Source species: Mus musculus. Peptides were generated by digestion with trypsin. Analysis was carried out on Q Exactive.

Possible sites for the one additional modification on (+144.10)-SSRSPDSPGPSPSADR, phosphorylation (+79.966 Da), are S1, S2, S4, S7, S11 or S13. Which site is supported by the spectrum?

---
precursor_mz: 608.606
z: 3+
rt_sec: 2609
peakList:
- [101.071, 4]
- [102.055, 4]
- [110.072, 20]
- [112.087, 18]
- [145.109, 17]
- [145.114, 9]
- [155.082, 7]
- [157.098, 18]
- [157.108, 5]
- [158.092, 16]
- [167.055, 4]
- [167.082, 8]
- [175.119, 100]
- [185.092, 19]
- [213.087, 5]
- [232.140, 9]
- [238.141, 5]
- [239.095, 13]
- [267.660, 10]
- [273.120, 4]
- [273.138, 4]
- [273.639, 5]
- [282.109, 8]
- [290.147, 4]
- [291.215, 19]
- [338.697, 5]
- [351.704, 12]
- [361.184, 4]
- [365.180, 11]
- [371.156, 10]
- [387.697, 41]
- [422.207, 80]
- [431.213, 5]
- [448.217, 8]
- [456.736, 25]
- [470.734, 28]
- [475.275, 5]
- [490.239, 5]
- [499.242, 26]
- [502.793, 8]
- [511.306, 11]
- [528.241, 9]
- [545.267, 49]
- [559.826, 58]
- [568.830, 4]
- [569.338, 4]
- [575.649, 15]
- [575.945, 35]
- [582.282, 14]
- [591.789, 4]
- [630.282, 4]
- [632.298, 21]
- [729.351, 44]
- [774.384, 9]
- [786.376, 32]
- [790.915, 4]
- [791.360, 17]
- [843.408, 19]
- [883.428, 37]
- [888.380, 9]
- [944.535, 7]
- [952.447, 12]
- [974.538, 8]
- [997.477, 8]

Modified at S7: (+144.10)-SSRSPDS(+79.97)PGPSPSADR. On the basis of b6^2+ at 387.697 and b6 at 774.384, the site that fits is S7, not S4. The site that agrees with y7 at 729.351, y8 at 786.376 and y9 at 883.428 is S7 and not S11. b3^2+ at 238.141, b6^2+ at 387.697 and b6 at 774.384 can be matched with the modification on S7, but not with it on S2.

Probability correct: 0.99
Peak identities: 112.087: Imm-R-17, 145.109: intact tag, 155.082: PG internal, 157.098: SP-28 internal, 157.108: y1-18, 158.092: y1-17, 167.082: SP-18 internal, 175.119: y1, 185.092: SP internal, 213.087: PD internal, 232.140: b1, 238.141: b3^2+, 273.120: y2-17, 273.138: y5^2+, 290.147: y2, 361.184: y3, 365.180: y7^2+, 371.156: PSAD internal, 387.697: b6^2+, 422.207: b7-98^2+, 448.217: y4, 470.734: b8-98^2+, 475.275: b3, 499.242: b9-98^2+, 528.241: y5-17, 545.267: y5, 575.945: parent-98^3+, 632.298: y6, 729.351: y7, 774.384: b6, 786.376: y8, 843.408: b7-98, 883.428: y9, 952.447: y10-98, 997.477: b9-98